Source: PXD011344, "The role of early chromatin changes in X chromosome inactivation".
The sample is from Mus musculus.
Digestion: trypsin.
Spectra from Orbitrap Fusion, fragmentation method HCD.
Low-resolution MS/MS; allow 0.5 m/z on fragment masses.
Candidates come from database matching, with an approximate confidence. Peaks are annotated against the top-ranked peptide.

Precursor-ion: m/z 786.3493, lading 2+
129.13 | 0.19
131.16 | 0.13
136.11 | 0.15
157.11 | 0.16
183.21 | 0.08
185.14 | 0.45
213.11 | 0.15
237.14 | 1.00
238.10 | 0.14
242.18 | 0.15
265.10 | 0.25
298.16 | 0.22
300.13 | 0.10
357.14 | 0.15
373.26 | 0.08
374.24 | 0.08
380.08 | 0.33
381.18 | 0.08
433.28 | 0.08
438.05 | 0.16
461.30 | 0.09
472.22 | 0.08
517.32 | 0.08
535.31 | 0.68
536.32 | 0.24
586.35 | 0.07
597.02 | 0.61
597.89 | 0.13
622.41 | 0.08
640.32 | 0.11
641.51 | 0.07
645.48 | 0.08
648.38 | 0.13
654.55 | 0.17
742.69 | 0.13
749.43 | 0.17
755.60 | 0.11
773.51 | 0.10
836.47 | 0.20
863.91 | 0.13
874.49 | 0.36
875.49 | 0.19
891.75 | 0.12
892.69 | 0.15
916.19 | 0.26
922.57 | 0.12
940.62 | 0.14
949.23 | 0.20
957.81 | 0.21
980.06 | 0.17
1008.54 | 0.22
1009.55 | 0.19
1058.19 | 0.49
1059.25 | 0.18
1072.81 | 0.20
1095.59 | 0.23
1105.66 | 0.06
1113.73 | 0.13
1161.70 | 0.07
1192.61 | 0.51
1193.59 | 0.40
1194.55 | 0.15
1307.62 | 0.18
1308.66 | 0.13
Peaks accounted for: y1-H2O = 129.13; imm(Y) = 136.11; a2 = 237.14; b2 = 265.10; b3 = 380.08; b3 13C = 381.18; y5-H2O = 517.32; y5 = 535.31; y12++ = 597.02; y13-H2O++ = 645.48; y6 = 648.38; y13++ = 654.55; y7 = 749.43; y8 = 836.47; y10 = 1008.54; y11 = 1095.59; y12 = 1192.61; y12 13C = 1193.59; y13 = 1307.62; y13 13C = 1308.66
Candidate: TYDPSGDSTLPTCSK (confident, 99%)
Modified residues: none; Chemical formula: C65H102N16O27S; Share of listed intensity explained: 46%; Backbone bonds with an ion: 8 of 14; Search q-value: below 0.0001; From protein: Nucleolar protein 58 (Nop58, Q6DFW4); Protein positions: 427-441